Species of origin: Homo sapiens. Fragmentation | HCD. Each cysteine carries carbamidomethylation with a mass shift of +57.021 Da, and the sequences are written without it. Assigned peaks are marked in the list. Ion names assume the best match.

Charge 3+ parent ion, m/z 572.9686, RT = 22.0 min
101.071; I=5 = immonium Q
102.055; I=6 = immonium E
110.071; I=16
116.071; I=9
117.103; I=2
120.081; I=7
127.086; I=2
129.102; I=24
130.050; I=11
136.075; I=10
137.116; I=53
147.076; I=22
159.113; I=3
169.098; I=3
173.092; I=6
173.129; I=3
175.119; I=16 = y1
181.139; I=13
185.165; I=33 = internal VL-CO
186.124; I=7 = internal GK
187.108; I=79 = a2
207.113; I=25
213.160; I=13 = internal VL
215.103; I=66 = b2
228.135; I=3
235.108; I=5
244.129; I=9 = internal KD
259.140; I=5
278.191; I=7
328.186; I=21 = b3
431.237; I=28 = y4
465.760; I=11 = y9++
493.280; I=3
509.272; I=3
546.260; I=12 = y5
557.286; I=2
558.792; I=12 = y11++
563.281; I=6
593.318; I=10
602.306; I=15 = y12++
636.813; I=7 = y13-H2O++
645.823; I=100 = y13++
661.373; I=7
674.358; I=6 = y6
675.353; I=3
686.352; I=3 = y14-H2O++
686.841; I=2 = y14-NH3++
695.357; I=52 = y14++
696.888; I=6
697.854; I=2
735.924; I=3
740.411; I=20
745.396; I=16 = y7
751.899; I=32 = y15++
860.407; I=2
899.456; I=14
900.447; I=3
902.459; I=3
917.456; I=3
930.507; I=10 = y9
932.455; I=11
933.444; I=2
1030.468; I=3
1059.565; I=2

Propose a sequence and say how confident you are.
DVLVSSGEGKAKDAGQR [high]

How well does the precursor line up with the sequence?
We calculate m/z 572.9674, so the error is +2.2 ppm.